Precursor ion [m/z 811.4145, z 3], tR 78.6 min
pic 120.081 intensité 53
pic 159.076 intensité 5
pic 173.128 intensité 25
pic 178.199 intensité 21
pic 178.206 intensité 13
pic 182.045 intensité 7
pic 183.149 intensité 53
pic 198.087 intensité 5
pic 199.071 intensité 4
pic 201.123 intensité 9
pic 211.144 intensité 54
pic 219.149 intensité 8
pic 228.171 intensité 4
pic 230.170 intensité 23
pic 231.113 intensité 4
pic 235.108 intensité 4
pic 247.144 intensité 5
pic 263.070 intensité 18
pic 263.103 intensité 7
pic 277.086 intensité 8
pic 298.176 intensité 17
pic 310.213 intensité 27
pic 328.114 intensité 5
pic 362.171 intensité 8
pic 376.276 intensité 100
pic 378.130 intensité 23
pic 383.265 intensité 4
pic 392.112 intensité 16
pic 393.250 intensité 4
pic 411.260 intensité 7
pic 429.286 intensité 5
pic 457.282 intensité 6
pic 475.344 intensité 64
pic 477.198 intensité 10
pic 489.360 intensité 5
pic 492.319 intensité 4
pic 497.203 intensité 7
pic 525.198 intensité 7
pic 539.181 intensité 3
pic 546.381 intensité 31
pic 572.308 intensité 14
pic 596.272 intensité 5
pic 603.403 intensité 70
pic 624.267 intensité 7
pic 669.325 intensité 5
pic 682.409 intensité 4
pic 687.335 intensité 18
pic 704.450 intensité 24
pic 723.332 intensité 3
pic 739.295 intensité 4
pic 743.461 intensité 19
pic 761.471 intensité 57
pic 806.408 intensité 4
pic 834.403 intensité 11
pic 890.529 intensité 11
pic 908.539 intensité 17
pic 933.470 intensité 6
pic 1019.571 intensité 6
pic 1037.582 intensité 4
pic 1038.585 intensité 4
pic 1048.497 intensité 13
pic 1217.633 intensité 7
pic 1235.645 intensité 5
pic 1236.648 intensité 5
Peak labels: y1 +K(+229.16) (376.276), y2 +V (475.344), y3 +A (546.381), y4 +G (603.403), y5 +T (704.450), y6 +G (761.471), y7 +F (908.539), y8 +E (1037.582), b2 +SL (201.123), b3 +P (298.176), b4 +I (411.260), y6-H2O (743.461), y7-H2O (890.529), y8-H2O (1019.571), y10-CH4SO (1235.645), b4-H2O (393.250), b5-H2O (492.319), a2 (173.128), a4 (383.265), GT internal (159.076), LP-CO internal (183.149), LP internal (211.144), VF-CO internal (219.149), FD-CO internal (235.108), VF internal (247.144), DM(+15.99) internal (263.070), FD internal (263.103), M(+15.99)E internal (277.086), PIV internal (310.213), VFD internal (362.171), FDD internal (378.130), DM(+15.99)E internal (392.112), PIVF internal (457.282), VFDD internal (477.198), FDDF internal (525.198), DM(+15.99)EF internal (539.181), PIVFD internal (572.308), PIVFDD internal (687.335), immonium F (120.081), tag ion (230.170), y8 isotope (1038.585), y10-CH4SO isotope (1236.648)
Possible identities:
  SLPIVFDDFVDM(+15.99)EFGTGAVK(+229.16)	high, 99%
Mass error: +1.3 ppm
Backbone bonds with an ion: 11 of 19
Protein: Valine--tRNA ligase (Vars1, Q9Z1Q9)
Protein positions: 571-590
Organism: Mus musculus
Order not shown by the fragments: S1-L2, V5-M12

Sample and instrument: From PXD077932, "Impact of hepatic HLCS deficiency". The sample was sourced from Mus musculus. Recorded for this sample: run type: fraction series; material: liver; genotype: Hlcs floxed; time: 24 h fasted; tmt mix: eGFP-injected control and iCre-injected Hlcs liver knockout; fraction: 13. Cleavage enzyme: trypsin. Instrument = Orbitrap Fusion Lumos; fragmentation = HCD.